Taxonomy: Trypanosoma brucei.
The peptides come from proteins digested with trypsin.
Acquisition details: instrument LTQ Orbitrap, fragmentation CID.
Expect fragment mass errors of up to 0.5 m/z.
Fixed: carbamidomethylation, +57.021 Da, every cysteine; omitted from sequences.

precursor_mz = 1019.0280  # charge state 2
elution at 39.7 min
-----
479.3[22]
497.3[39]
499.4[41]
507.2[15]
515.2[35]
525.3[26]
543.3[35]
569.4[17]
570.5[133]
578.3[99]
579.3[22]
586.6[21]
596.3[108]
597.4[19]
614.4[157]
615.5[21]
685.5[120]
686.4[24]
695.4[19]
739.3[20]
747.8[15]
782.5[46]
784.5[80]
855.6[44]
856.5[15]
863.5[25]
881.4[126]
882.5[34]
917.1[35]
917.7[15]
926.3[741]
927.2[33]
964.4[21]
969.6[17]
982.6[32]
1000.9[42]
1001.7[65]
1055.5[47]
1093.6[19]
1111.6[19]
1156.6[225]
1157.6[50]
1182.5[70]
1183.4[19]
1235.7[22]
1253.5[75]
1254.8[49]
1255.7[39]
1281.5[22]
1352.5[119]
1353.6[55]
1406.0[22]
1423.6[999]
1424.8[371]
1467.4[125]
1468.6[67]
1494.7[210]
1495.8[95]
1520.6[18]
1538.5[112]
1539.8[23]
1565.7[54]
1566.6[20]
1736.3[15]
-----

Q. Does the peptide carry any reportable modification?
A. No, none.

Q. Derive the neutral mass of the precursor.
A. First m/z − 1.00728, then × 2: 2036.041 Da.

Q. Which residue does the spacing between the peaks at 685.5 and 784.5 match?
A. The gap is 99.0, which matches valine (V), residue mass 99.1.

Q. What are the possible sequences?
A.
* VSPSTAAPAVTEAAVDAPTGPK, 0.99

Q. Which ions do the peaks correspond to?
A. y5 at 499.4, a6 at 515.2, b6-H2O at 525.3, b6 at 543.3, y6 at 570.5, b7-H2O at 596.3, b7-H2O+i at 597.4, b7 at 614.4, b7+i at 615.5, y7 at 685.5, y7+i at 686.4, b9 at 782.5, y8 at 784.5, y9 at 855.6, y9+i at 856.5, b10-H2O at 863.5, b10 at 881.4, b10+i at 882.5, y10 at 926.3, y10+i at 927.2, b11-H2O at 964.4, b11 at 982.6, y11 at 1055.5, y12 at 1156.6, y12+i at 1157.6, b13 at 1182.5, b13+i at 1183.4, b14-H2O at 1235.7, b14 at 1253.5, b15 at 1352.5, b15+i at 1353.6, y15 at 1423.6, y15+i at 1424.8, b16 at 1467.4, b16+i at 1468.6, y16 at 1494.7, y16+i at 1495.8, b17 at 1538.5, y17 at 1565.7, y17+i at 1566.6

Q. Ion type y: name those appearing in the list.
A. y5, y6, y7, y8, y9, y10, y11, y12, y15, y16 and y17.

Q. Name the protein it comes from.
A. RNA-binding protein (Tb06.26G9.840, Q587B0), residues 186 to 207.

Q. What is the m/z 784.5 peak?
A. The ion at m/z 784.5 is y8, corresponding to the last 8 residues (VDAPTGPK), charge 1+.